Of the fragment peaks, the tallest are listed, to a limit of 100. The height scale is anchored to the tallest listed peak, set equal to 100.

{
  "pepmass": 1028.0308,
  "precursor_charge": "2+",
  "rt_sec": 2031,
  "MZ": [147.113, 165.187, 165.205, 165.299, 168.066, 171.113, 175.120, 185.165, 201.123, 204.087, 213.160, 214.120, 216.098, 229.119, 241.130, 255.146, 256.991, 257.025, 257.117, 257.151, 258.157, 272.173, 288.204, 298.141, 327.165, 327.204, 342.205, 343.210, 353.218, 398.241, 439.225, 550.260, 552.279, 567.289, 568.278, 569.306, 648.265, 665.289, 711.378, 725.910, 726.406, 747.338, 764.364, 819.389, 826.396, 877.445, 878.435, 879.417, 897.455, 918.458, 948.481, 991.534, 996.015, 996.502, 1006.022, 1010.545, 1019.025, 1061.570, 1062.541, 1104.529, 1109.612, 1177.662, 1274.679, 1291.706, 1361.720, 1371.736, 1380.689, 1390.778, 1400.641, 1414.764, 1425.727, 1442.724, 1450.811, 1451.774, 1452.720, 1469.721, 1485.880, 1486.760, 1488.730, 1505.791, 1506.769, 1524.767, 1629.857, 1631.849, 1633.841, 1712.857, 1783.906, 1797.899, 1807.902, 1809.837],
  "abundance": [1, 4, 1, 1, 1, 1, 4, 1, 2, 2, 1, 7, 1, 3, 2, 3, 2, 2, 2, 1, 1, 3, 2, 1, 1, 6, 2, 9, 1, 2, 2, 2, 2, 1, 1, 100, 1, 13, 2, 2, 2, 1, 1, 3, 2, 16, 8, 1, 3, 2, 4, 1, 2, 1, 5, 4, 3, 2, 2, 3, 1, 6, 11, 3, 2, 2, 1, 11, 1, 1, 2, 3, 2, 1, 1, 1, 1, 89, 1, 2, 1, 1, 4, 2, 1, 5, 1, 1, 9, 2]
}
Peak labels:
175.120,y(1) +R
272.173,y(2) +P
343.210,y(3) +A
569.306,y(5) +PE
1177.662,y(11)
1291.706,y(12) +N
1390.778,y(13) +V
1505.791,y(14) +D
1797.899,y(16) +YE
258.157,b(2) +TR
550.260,b(4) +YE
665.289,b(5) +D
764.364,b(6) +V
1371.736,b(12)
1486.760,b(13) +D
1712.857,b(15) +PE
1783.906,b(16) +A
255.146,y(2)-NH3
552.279,y(5)-NH3
1274.679,y(12)-NH3
241.130,b(2)-NH3
648.265,b(5)-NH3
747.338,b(6)-NH3
1469.721,b(13)-NH3
1019.025,precursor-H2O(2+)
171.113,internal GL
201.123,internal LD-CO
214.120,internal VN
229.119,internal LD
298.141,internal PEA
342.205,internal LLD
Leading candidate: TRYEDVNPGLLLDPEAPR
Certainty: confident
Error: +1.8 ppm
Matched intensity: 68%
Backbone bonds with an ion: 10 of 17
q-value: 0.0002
Organism: Equus caballus
Stretches of unproven order: T1-R2, Y3-E4, P8-L12, P14-E15

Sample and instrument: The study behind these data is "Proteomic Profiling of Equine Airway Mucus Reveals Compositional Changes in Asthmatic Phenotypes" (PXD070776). Sample from Equus caballus. The study asks how the protein composition of airway mucus changes in equine asthma. Mucus was isolated from bronchoalveolar lavage fluid of healthy horses and of horses with mild to moderate or severe asthma, mostly in technical triplicate, and quantified by label-free proteomics. The digest was prepared with trypsin. How were the spectra acquired? On Q Exactive HF, using HCD.